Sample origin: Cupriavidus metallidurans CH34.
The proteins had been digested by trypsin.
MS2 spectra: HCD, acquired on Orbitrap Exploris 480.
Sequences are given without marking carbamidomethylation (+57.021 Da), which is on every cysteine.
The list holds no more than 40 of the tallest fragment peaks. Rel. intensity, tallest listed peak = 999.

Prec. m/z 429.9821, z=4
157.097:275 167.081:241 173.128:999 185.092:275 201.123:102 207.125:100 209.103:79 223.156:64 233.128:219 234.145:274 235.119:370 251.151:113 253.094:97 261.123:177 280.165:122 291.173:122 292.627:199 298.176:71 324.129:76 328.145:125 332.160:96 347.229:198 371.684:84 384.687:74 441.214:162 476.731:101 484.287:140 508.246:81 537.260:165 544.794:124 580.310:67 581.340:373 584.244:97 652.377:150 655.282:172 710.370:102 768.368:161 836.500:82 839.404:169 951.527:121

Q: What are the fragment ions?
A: 173.128 (internal SL-CO), 581.340 (y5), 235.119 (internal PH), 157.097 (a2), 185.092 (b2), 234.145 (y2), 167.081 (b2-H2O), 233.128 (internal PY-CO), 347.229 (y3), 261.123 (internal PY), 655.282 (internal PYAHDA), 441.214 (b8++), 652.377 (y6), 484.287 (y4), 544.794 (y10++), 280.165 (b3-H2O), 291.173 (y5++), 951.527 (y9), 251.151 (internal HI), 710.370 (y13++), 201.123 (internal SL), 476.731 (b9++), 207.125 (internal PH-CO), 584.244 (internal PYAHD), 253.094 (internal HD), 332.160 (internal PYA), 836.500 (y8), 209.103 (internal AH), 324.129 (internal AHD), 298.176 (b3), 580.310 (y11++), 223.156 (internal HI-CO)

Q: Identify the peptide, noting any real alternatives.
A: PSLPYAHDALAPHISK
Posterior probability: 0.99

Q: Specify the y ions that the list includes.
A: y2, y3, y4, y5, y6, y8, y9, y10, y11 and y13.

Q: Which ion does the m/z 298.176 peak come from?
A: The peak at m/z 298.176 is the ion b3, which here means the first 3 residues (PSL), charge 1+.

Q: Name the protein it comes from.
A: Superoxide dismutase (sodB, Q1LR01), residues 6 to 21.

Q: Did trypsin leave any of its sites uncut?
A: No missed cleavages.